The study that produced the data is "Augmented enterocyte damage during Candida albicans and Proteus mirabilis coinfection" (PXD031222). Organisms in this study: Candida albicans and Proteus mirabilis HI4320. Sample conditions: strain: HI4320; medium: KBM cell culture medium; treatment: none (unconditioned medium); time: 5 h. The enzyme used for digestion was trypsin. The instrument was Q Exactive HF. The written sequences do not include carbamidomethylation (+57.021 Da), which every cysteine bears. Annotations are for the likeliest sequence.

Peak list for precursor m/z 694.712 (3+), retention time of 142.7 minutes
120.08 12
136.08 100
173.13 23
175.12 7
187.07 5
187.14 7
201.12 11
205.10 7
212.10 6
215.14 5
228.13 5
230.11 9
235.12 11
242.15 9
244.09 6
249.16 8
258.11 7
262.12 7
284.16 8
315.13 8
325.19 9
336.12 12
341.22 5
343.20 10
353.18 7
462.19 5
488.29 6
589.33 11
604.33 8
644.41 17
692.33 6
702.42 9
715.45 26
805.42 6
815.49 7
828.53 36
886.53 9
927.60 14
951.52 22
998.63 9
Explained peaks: 604.33 is y5, 951.52 is y8, 336.12 is b3, 212.10 is int. GAT-H2O, 230.11 is int. GAT, 242.15 is int. LGA, 325.19 is int. TIQ-H2O, 341.22 is int. IQV, 343.20 is int. TIQ, 692.33 is int. PHITNE, 136.08 is Imm-Y
Likeliest peptide: GDYLGATIQVIPHITNEIK (weak, 60%)
Neutral mass: 2081.114 Da
Likely co-fragmented peptide: FGGEAVLAGSIIVR (2+), giving 175.12 is y1, 205.10 is b2, 262.12 is b3, 462.19 is b5, 644.41 is y6, 715.45 is y7, 828.53 is y8, 927.60 is y9, 998.63 is y10